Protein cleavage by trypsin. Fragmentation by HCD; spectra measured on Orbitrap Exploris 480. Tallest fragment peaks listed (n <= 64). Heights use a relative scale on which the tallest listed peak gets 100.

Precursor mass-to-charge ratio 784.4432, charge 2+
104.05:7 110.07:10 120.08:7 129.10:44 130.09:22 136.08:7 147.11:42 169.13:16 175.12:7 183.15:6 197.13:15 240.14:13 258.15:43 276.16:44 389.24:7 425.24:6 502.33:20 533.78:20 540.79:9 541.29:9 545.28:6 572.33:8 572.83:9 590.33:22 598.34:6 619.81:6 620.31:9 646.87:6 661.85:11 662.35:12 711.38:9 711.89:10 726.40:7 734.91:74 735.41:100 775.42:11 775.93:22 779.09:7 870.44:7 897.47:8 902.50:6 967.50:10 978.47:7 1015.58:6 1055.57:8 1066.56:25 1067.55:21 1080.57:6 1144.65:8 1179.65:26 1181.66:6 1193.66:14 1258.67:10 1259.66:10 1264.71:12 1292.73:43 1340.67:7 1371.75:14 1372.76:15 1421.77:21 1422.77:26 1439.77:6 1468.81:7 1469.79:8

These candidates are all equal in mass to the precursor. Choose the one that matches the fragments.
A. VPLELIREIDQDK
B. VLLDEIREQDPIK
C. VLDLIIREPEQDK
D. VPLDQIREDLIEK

Selected: D, VPLDQIREDLIEK.

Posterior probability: 99%
Assignments: 147.11 (y1) | 276.16 (y2) | 389.24 (y3) | 502.33 (y4) | 902.50 (y7) | 1015.58 (y8) | 572.33 (y9²⁺) | 1258.67 (y10) | 1371.75 (y11) | 1468.81 (y12) | 734.91 (y12²⁺) | 197.13 (b2) | 425.24 (b4) | 1066.56 (b9) | 533.78 (b9²⁺) | 1179.65 (b10) | 590.33 (b10²⁺) | 1292.73 (b11) | 646.87 (b11²⁺) | 1421.77 (b12) | 711.38 (b12²⁺) | 129.10 (y1-H2O) | 130.09 (y1-NH3) | 258.15 (y2-H2O) | 726.40 (y12-NH3²⁺) | 169.13 (a2) | 775.93 (precursor-NH3²⁺) | 572.83 (y9²⁺ isotope) | 711.89 (b12²⁺ isotope) | 735.41 (y12²⁺ isotope) | 1372.76 (y11 isotope) | 1422.77 (b12 isotope)